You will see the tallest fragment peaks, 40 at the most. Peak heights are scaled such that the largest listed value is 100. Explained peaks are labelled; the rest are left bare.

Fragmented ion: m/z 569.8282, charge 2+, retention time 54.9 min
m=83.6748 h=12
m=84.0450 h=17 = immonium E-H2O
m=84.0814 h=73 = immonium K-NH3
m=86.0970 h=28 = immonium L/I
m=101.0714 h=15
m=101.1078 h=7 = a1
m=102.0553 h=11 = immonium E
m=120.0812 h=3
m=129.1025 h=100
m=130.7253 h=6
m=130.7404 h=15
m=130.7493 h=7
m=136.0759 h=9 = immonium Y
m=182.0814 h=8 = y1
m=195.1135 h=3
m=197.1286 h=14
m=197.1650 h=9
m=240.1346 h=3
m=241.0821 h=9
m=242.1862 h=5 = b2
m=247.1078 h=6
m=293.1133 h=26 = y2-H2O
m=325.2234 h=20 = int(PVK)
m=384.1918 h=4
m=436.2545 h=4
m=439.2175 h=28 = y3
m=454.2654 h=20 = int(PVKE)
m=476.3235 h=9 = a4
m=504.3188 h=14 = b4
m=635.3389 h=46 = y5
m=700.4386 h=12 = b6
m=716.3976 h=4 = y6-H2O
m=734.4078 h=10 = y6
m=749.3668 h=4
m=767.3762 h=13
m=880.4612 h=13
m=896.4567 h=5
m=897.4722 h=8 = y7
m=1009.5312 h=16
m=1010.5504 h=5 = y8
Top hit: KLYVPVKEY
Reliability: 0.99
Formula: C56H87N11O14
Matched intensity: 58%
Cleavages seen: 6 of 8
Protein: KH domain-containing RNA-binding protein QKI (QKI, Q96PU8)
Organism: Homo sapiens
Precursor neutral mass: 1137.642 Da
Order not fixed by the main ion series: P5-V6, K7-E8

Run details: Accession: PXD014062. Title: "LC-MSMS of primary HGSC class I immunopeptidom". The sample derives from Homo sapiens. Tumor homogenized in CHAPS lysis buffer; MHC class I peptides immunoprecipitated with W6/32 antibody beads, dried; nano-LC C18 56-min gradient on Q Exactive HF, data-dependent top-20 MS/MS. Peptides analyzed as is, no protease digest. Acquired on Q Exactive HF.